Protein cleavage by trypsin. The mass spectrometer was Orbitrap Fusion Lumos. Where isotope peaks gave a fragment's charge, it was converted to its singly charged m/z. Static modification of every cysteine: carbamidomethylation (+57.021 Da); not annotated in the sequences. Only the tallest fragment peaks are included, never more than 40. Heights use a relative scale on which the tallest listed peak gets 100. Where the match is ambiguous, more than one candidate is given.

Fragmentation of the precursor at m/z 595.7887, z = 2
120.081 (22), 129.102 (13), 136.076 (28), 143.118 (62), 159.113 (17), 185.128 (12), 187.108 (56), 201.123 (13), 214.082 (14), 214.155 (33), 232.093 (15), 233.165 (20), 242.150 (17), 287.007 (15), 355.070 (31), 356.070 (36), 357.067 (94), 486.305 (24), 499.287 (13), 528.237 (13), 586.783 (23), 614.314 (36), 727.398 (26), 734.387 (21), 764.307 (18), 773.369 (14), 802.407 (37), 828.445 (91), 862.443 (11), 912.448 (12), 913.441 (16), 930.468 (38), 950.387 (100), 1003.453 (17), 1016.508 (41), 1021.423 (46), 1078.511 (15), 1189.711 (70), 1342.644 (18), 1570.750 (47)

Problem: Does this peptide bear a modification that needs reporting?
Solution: Yes. Present: a heavy SILAC label on R11.

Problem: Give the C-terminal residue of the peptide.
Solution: Arginine [R].

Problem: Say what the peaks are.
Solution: 185.128 = y1 +R[+10.0083], 499.287 = y4 +NIS, 614.314 = y5 +D, 727.398 = y6 +L, 828.445 = y7 +T, 1016.508 = y9 +GM, 232.093 = b3 +SSG, 214.082 = b3-H2O, 586.783 = p-H2O++

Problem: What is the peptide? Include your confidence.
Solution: SSGMTLDNISR[+10.0083] (very strong)

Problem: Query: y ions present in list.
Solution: y1, y4, y5, y6, y7 and y9.

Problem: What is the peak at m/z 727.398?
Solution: The ion observed at m/z 727.398 is y6. It represents the last 6 residues (LDNISR), charge 1+.

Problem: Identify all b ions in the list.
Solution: b3.

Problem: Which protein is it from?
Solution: NADPH-dependent 3-demethoxyubiquinone 3-hydroxylase, mitochondrial (COQ7, Q99807), residues 36 to 46.